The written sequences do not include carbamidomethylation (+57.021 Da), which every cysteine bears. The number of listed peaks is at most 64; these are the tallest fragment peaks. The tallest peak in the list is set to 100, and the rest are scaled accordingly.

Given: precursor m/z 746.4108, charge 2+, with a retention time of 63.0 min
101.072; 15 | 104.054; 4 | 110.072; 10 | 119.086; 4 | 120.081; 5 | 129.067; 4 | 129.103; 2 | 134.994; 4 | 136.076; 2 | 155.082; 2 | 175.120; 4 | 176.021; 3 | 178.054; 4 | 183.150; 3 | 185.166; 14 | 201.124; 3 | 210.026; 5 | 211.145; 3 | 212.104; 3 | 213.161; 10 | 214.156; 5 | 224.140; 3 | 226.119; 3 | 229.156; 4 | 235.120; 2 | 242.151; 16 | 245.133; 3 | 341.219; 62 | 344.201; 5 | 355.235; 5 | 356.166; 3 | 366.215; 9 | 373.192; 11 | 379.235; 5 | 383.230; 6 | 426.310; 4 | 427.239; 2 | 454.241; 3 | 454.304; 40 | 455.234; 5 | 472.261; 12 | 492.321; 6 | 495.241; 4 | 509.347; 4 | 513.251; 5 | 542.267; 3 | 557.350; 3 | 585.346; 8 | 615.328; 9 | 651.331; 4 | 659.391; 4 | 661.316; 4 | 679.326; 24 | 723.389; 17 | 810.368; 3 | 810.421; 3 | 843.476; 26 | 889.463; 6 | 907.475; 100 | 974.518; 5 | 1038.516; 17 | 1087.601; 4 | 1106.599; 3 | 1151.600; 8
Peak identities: y2 at 229.156 | y3 at 366.215 | y4 at 513.251 | y6 at 723.389 | y7 at 810.421 | y8 at 907.475 | y8²⁺ at 454.241 | y9 at 1038.516 | y10 at 1151.600 | b2 at 213.161 | b3 at 341.219 | b4 at 454.304 | b5 at 585.346 | y2-H2O at 211.145 | y4-H2O at 495.241 | y6-CH4SO at 659.391 | y8-CH4SO at 843.476 | y8-H2O at 889.463 | y9-CH4SO at 974.518 | y10-CH4SO at 1087.601 | a2 at 185.166 | a4 at 426.310 | a5 at 557.350 | internal IQ-CO at 214.156 | internal HP at 235.120 | internal IQ at 242.151 | internal LM at 245.133 | internal IQL at 355.235 | internal QLM at 373.192 | internal PSPIM(ox) at 542.267 | internal PSPIM(ox)H at 679.326 | imm(Q) at 101.072 | imm(M) at 104.054 | imm(H) at 110.072
Top hit: VIQLMPSPIM(ox)HPL - near certain, 99%
Modified residues: oxidation on M10
Molecular formula: C68H114N16O17S2
Matched intensity: 79%
Bond coverage: 9 of 12
From protein: Transcription factor ETV6 (ETV6, P41212)
Protein positions: 265-277
Measured neutral mass: 1490.807 Da

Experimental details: Sample source (organism): Homo sapiens. Recorded for this sample: strain: U2OS; material: cells; method: Q Exactive HF; fraction: F3. How were the ions fragmented? By HCD.